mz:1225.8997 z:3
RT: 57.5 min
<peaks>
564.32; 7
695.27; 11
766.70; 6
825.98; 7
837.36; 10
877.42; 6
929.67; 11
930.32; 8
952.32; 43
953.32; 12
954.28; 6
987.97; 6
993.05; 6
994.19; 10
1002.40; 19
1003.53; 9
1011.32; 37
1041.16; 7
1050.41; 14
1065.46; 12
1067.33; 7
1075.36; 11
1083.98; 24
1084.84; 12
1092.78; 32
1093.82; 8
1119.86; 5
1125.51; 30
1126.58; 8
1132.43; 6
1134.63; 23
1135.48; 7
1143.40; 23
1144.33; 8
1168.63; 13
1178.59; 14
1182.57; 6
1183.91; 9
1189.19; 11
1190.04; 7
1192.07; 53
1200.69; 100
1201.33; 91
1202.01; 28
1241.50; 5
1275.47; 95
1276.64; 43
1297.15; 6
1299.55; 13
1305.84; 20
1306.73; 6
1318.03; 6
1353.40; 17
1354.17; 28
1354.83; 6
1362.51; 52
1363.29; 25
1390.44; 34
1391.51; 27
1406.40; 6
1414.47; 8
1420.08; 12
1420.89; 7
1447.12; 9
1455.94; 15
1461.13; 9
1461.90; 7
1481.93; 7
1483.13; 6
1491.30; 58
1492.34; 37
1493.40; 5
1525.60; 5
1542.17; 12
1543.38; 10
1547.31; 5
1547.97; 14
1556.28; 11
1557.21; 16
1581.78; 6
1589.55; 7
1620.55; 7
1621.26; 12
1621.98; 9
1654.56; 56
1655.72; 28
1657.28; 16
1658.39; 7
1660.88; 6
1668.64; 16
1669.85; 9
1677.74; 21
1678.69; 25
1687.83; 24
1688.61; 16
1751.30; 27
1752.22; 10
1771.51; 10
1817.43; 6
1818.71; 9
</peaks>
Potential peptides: {"TAEPVQEASKEENEDNSYYTDPLIDAAMEIFR": 0.99}
Formula: C158H239N39O60S; Intensity explained: 62%; Backbone bonds with an ion: 21 of 31; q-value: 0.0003; Organism: Akkermansia muciniphila; Order not fixed by the main ion series: T1-A2, P4-V5, Q6-E7, A8-K10, N13-E14, D15-N16, P22-L23, M28-E29
Assignments: 695.27 [y5], 837.36 [y7 +AA], 952.32 [y8 +D], 1065.46 [y9 +I], 1275.47 [y11 +PL], 1390.44 [y12 +D], 1654.56 [y14 +YT], 1067.33 [y18(2+)], 1189.19 [y20(2+) +NE], 1318.03 [y22(2+) +EE], 1461.13 [y25(2+) +ASK], 1589.55 [y27(2+) +QE], 1687.83 [y29(2+) +PV], 1125.51 [y29(3+)], 1168.63 [y30(3+) +E], 1041.16 [b10], 1771.51 [b16], 929.67 [b17(2+) +S], 1011.32 [b18(2+) +Y], 1092.78 [b19(2+) +Y], 1143.40 [b20(2+) +T], 1200.69 [b21(2+) +D], 1305.84 [b23(2+) +PL], 1362.51 [b24(2+) +I], 1420.08 [b25(2+) +D], 1455.94 [b26(2+) +A], 1491.30 [b27(2+) +A], 1621.26 [b29(2+) +ME], 1677.74 [b30(2+) +I], 1751.30 [b31(2+) +F], 1678.69 [y29-H2O(2+)], 1002.40 [b18-H2O(2+)], 1083.98 [b19-H2O(2+)], 1353.40 [b24-H2O(2+)], 1481.93 [b27-H2O(2+)], 1668.64 [b30-H2O(2+)], 1192.07 [y31(3+) or b21-H2O(2+)], 1547.97 [b28-NH3(2+) or b28-H2O(2+)], 953.32 [y8+i], 1276.64 [y11+i], 1391.51 [y12+i], 1655.72 [y14+i]

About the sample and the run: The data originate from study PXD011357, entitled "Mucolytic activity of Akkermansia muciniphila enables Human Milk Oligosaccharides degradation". This sample is of Akkermansia muciniphila ATCC BAA-835 origin. The sample: strain: Muc T (ATCC BAA-835); material: cells; genotype: wild type; medium: basal medium with 0.5% purified mucin; time: 15 h. The proteins underwent trypsin digestion. Spectra from LTQ Orbitrap, fragmentation method CID. MS2 resolution: low (0.5 m/z tolerance).